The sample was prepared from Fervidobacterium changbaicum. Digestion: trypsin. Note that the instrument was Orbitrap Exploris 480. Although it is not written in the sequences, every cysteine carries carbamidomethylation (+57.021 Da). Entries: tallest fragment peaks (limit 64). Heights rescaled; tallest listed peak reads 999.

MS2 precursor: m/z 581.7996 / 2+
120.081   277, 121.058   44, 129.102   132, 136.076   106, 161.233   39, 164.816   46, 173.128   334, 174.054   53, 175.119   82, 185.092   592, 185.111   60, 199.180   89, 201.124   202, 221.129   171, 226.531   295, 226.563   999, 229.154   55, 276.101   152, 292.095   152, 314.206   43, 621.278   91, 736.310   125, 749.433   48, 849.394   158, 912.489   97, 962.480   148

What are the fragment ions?
a2: 173.128
y1: 175.119
b2: 201.124
b3: 314.206
y4: 621.278
y5: 736.310
y6: 849.394
y7: 962.480

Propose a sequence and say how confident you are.
SIILDMWER (confidence 99%)

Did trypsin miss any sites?
No, none.